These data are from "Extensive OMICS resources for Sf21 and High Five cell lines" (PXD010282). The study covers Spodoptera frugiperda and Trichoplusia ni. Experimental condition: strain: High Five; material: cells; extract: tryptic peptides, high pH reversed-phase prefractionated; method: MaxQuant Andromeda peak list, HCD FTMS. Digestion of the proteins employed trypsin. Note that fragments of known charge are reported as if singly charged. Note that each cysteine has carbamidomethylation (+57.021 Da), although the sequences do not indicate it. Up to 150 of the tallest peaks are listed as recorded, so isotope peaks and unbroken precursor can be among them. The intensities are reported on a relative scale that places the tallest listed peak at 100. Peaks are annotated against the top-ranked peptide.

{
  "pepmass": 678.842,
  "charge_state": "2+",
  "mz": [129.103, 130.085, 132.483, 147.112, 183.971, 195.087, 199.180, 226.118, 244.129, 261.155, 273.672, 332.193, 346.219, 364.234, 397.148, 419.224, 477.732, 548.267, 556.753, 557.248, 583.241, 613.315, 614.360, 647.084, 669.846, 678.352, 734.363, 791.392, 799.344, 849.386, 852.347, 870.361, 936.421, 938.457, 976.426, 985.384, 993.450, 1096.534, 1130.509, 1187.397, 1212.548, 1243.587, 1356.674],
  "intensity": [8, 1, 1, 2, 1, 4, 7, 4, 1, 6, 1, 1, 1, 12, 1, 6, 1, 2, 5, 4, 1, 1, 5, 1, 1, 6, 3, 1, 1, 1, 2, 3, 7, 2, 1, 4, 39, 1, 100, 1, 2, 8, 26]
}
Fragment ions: y1-H2O 129.103, y1-NH3 130.085, y1 147.112, internal-HG 195.087, a2 199.180, y2-NH3 244.129, y2 261.155, y3 332.193, b3-H2O 346.219, b3 364.234, internal-HGSD 397.148, y4 419.224, y5 548.267, y11-H2O++ 556.753, y11-NH3++ 557.248, p-H2O++ 669.846, y7 734.363, b8-H2O 791.392, y8 849.386, y9 936.421, b9 938.457, y10-NH3 976.426, y10 993.450, b11 1096.534, y11 1130.509, y12 1243.587, p 1356.674
Match: IIHGSDSVESANK
Confidence: confident
Modified residues: none
Chemical formula: C56H93N17O22
Monoisotopic mass: 1355.6681 Da
Explained intensity: 88%
Backbone bonds with an ion: 11 of 12
Protein: Nucleoside diphosphate kinase (LOC113492544, A0A7E5VC21)
Protein positions: 140-152
Observed mass: 1355.669 Da
Cleavage: one end was not made by the enzyme
Order not shown by the fragments: S7-V8